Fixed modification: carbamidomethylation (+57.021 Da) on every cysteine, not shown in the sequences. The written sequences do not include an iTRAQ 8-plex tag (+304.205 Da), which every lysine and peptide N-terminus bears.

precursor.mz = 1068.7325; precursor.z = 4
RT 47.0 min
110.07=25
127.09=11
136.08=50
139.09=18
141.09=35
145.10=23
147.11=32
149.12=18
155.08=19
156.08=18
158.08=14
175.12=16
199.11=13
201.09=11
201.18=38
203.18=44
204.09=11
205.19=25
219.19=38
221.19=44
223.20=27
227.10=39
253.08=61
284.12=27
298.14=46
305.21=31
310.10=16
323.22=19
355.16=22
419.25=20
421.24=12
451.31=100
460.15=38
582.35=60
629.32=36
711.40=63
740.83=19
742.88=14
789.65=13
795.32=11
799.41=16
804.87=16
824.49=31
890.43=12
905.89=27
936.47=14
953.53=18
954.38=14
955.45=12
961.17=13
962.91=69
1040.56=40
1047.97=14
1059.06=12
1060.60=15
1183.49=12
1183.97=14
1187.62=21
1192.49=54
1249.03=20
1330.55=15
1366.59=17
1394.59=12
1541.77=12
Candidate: NWGHHWNEN(deam)GASDNPCSDIYAGPEAFSEIEMK (fair, 80%); NWGHHWN(deam)ENGASDNPCSDIYAGPEAFSEIEMK (speculative, 15%)
Localization is not certain.
Measured neutral mass: 4270.901 Da
Fragment ions under the best match:
110.07 → imm. H
127.09 → internal-GP-CO
136.08 → imm. Y
155.08 → internal-GP
199.11 → internal-PE-CO
201.09 → internal-EA
227.10 → internal-PE
284.12 → internal-GPE
298.14 → internal-PEA
355.16 → internal-AGPE
419.25 → b1
451.31 → y1
460.15 → internal-PCSD
582.35 → y2
711.40 → y3
740.83 → b9^2
742.88 → y10^2
795.32 → b18^3
799.41 → b4
804.87 → b11^2
824.49 → y4
905.89 → b13^2
936.47 → b5
953.53 → y5
962.91 → b14^2
1040.56 → y6
1183.49 → b18-H2O^2
1183.97 → b18-NH3^2
1187.62 → y7
1192.49 → b18^2
1249.03 → b19^2
1330.55 → b20^2
1394.59 → b22^2
1541.77 → y11

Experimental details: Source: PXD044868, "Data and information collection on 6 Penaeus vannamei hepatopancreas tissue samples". Source organism: Penaeus vannamei. Experimental condition: material: hepatopancreas; treatment: white spot syndrome virus infection; time: 12 h post infection. The protease here was trypsin. Spectrometer: Q Exactive HF.